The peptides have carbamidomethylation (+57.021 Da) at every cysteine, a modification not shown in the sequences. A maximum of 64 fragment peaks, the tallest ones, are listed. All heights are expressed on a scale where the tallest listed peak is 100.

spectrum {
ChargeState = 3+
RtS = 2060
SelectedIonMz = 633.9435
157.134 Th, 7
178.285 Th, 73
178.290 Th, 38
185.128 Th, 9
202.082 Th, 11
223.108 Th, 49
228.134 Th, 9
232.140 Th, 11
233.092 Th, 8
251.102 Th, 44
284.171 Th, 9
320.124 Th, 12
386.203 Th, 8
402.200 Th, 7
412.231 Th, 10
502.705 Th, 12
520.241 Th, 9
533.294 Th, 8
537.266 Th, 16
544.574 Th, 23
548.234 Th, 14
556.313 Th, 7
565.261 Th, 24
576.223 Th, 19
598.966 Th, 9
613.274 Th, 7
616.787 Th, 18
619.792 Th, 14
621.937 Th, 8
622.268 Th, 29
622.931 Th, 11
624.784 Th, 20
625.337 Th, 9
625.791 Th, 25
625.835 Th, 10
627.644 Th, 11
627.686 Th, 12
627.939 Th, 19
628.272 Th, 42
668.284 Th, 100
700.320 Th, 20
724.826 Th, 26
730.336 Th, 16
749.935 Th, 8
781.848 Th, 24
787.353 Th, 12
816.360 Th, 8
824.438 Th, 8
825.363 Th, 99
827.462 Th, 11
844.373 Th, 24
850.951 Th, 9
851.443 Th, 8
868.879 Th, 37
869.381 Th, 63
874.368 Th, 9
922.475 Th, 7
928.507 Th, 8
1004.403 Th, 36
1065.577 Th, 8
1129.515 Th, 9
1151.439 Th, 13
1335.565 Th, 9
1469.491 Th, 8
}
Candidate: YSSNIALM[Oxidation]CGSGCAGAHK, 99%
Modifications: oxidation on M8
Protein's organism: Escherichia coli
Annotated peaks: 157.13 = int(IA-CO); 185.13 = int(IA); 202.08 = int(SN); 223.11 = a2; 228.13 = int(NI); 233.09 = b2-H2O; 251.10 = b2; 284.17 = y2; 320.12 = b3-H2O; 386.20 = int(SNIA); 402.20 = int(SSNI); 412.23 = y4; 502.71 = y10++; 537.27 = a5; 548.23 = b5-NH3; 565.26 = b5; 576.22 = y11++; 627.94 = prec-H2O+++; 628.27 = prec-NH3+++; 668.28 = y13++; 700.32 = y7; 724.83 = y14++; 781.85 = y15++; 787.35 = y8; 816.36 = y16-H2O++; 825.36 = y16++; 844.37 = y9; 868.88 = y17++; 869.38 = y17++ isotope; 1004.40 = y10; 1151.44 = y11; 1335.57 = y13

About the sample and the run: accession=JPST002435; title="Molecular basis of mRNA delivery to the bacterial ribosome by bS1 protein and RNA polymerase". Taxon: Escherichia coli. For digestion, trypsin was used. The mass spectrometer used for acquisition was Orbitrap Fusion Lumos.